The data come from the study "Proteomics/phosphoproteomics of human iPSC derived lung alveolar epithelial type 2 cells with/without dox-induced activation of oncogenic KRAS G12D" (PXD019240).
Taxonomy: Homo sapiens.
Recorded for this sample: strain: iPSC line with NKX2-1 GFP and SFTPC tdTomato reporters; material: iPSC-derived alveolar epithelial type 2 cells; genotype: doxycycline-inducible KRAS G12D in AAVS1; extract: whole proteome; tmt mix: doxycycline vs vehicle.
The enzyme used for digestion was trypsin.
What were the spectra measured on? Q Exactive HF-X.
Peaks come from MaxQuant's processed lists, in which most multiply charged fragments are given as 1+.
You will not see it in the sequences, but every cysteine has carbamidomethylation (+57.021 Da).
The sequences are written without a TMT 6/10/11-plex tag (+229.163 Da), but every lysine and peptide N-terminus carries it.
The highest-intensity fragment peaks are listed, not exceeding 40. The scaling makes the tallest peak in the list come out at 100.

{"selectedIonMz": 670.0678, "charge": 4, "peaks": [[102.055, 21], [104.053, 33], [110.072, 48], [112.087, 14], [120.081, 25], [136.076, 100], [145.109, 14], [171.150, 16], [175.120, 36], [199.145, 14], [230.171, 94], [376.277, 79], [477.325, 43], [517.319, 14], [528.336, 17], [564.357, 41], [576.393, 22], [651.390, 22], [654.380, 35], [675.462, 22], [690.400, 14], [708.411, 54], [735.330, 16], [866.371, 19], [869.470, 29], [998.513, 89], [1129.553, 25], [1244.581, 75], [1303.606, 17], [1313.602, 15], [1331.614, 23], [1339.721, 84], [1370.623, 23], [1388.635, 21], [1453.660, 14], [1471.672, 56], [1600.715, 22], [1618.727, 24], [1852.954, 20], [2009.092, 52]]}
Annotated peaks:
ion	m/z
Imm-Y	136.076
cleaved tag	230.171
b7	998.513
y1	376.277
b9	1244.581
b12-H2O	1471.672
y5	708.411
Imm-H	110.072
y2	477.325
y3	564.357
b4	654.380
Imm-M	104.053
b6	869.470
b8	1129.553
b13	1618.727
b10	1331.614
b11-H2O	1370.623
y4	651.390
b13-H2O	1600.715
Imm-E	102.055
b11	1388.635
b10-H2O	1313.602
b3	517.319
y5-H2O	690.400
Assignment: VSTHSQEMDSGTEYGMGSSTK 99%
Mass error: +0.3 ppm; Cleavages seen: 14 of 20; Source protein: TRAF2 and NCK-interacting protein kinase (TNIK, Q9UKE5); Residues: 950-970; Species: Homo sapiens; Precursor neutral mass: 2676.242 Da; Residues the ladder does not order: V1-T3, S5-Q6, T12-E13, Y14-M16